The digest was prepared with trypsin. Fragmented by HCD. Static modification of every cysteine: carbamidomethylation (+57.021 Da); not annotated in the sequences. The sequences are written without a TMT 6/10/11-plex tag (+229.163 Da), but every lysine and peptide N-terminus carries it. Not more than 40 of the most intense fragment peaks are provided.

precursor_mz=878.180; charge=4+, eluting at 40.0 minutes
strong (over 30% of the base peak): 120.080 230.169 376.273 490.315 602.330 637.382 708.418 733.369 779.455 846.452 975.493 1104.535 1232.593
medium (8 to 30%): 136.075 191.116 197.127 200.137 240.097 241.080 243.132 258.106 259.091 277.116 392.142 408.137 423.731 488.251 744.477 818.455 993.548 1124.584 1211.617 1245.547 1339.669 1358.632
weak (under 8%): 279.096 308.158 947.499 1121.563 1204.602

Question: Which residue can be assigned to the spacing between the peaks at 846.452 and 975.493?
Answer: Spacing 129.041 -> glutamate (E), residue mass 129.043.

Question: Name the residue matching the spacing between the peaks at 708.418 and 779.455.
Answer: A gap of 71.037 fits alanine (A), residue mass 71.037.

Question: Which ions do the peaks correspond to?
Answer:
120.08  imm. F
136.08  imm. Y
230.17  cleaved tag
240.10  int(EQ-H2O)
241.08  int(EE-H2O)
243.13  int(LE)
258.11  int(EQ)
259.09  int(EE)
277.12  int(FE)
279.10  int(DY)
376.27  y1
392.14  int(FED)
408.14  int(EDY)
490.32  y2
602.33  b4
637.38  y3
708.42  y4
733.37  b5
779.46  y5
818.46  a6
846.45  b6
947.50  a7
975.49  b7
993.55  y7
1104.54  b8
1124.58  y8
1204.60  a9
1211.62  y9
1232.59  b9
1339.67  y10

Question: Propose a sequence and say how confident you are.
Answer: VGTDMLEEQITAFEDYVQSMDVAAFNK
Probability: 0.99

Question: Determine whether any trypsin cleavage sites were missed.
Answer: There are none.

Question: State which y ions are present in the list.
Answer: y1, y2, y3, y4, y5, y7, y8, y9 and y10.

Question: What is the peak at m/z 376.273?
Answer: m/z 376.273: y1, the last residue (K), charge 1+.

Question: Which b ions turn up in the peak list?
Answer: b4, b5, b6, b7, b8 and b9.